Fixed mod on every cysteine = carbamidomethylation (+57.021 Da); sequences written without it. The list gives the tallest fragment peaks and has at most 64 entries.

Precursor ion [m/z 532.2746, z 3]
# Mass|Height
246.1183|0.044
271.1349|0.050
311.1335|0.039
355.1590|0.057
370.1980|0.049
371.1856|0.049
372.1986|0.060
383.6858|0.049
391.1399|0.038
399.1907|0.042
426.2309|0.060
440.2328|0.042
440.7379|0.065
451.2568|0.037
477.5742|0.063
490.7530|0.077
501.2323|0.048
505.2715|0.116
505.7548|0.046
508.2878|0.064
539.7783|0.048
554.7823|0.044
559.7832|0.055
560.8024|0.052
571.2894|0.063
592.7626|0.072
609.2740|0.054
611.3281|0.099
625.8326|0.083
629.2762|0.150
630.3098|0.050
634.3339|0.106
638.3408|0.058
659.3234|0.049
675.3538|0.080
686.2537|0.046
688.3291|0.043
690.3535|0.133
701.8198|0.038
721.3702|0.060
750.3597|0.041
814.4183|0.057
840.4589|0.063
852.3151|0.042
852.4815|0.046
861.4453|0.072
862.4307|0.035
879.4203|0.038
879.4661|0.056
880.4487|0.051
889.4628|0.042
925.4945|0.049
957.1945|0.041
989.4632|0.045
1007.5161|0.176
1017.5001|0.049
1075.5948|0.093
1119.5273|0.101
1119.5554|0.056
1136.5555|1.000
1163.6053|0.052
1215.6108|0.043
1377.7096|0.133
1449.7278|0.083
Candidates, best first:
#1 KLHEEEIQELQAQ (95%)
PTMs: none
Formula: C68H111N19O25
Calculated monoisotopic mass: 1593.7999 Da
Mass error: +1.3 ppm
Intensity explained: 36%
Cleavages seen: 6 of 12
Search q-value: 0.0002
Species: Homo sapiens
Neutral mass: 1593.802 Da
Order taken from the database: K1-E4, L10-Q11, A12-Q13
Peaks accounted for:
ion	m/z
b(6)²⁺	383.69
b(7)²⁺	440.23
b(4)	508.29
b(9)-H2O²⁺	559.78
b(7)-H2O	861.45
b(7)-NH3	862.43
b(7)	879.47
b(8)	1007.52
b(9)-NH3	1119.53
b(9)	1136.56
b(11)	1377.71

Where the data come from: Sample origin: Homo sapiens. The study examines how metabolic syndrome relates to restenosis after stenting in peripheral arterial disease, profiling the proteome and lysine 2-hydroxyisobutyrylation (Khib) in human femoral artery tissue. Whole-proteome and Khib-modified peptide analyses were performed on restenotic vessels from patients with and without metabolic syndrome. The proteins had been digested by trypsin. Spectra were acquired on timsTOF Pro. Charge deconvolution was applied to those fragments whose charge was readable.